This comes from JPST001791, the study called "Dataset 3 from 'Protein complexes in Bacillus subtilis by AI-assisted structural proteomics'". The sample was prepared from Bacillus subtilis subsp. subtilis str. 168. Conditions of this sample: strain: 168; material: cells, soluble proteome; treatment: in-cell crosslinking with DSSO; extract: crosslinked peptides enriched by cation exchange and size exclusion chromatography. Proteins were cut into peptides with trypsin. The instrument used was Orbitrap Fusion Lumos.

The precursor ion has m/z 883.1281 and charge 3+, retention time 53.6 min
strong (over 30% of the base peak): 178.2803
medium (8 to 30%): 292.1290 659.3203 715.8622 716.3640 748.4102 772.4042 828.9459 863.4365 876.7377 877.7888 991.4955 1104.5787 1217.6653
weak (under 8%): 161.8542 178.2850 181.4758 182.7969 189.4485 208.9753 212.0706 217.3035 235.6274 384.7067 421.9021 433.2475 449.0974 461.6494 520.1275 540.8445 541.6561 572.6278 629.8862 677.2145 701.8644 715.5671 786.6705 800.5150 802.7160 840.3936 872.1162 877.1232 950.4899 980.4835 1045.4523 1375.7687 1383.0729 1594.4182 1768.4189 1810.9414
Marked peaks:
b2	292.1290
b11(2+)	659.3203
b12(2+)	715.8622
y7	748.4102
b13(2+)	772.4042
b14(2+)	828.9459
y8	863.4365
prec-18(3+)	877.1232
b16(2+)	950.4899
y9	991.4955
y10	1104.5787
y11	1217.6653
Assignment: YQIVHQHPANELIIQDAGLGFQR, probable, 90%
Molecular formula: C119H183N35O34
Theoretical neutral mass: 2646.3667 Da
Cleavages seen: 7 of 22
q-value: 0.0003
From protein: Probable tautomerase YolI (yolI, O34882)
Organism: Bacillus subtilis
Observed mass: 2646.362 Da